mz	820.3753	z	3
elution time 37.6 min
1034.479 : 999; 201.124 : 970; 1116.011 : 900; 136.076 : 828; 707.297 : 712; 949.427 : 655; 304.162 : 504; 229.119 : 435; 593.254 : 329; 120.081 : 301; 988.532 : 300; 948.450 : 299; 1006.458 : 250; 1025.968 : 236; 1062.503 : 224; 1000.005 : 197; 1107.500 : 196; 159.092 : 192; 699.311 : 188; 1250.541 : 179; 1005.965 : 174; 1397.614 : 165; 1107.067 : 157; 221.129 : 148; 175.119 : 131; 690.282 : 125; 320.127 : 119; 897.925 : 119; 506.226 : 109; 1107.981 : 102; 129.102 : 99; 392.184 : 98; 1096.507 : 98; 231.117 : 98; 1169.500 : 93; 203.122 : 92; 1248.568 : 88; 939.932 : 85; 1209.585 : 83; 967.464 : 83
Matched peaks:
175.119	y1
304.162	y2
506.226	y4
593.254	y5
707.297	y6
949.427	y8
1062.503	y9
1209.585	y10
897.925	y14++
948.450	y15++
1005.965	y16++
1034.479	y17++
1116.011	y18++
229.119	b2
392.184	b3
1250.541	b10
1397.614	b11
699.311	b11++
939.932	y15-NH3++
1025.968	y17-NH3++
1107.500	y18-NH3++
201.124	a2
120.081	F immonium
136.076	Y immonium
159.092	W immonium
1006.458	y16++ M+1
Plausible peptides:
1) DLYGDTWRENFLELNSSDER 99%
Modifications: none
Elemental formula: C106H155N29O39
Calculated monoisotopic mass: 2458.1037 Da
Mass error: +0.2 ppm
Bond coverage: 13 of 19
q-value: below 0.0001
From protein: Replication factor C small subunit (rfcS, Q6M044)
Position in protein: 59-78
Order not shown by the fragments: D1-L2, W7-N10, E13-L14, S17-D18

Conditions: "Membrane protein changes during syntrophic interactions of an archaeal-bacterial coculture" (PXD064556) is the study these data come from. The study's record names Nitratidesulfovibrio vulgaris str. Hildenborough and Methanococcus maripaludis S2. The proteins were cleaved with trypsin. Peptides were fragmented with HCD and the spectra were recorded on Orbitrap Exploris 480.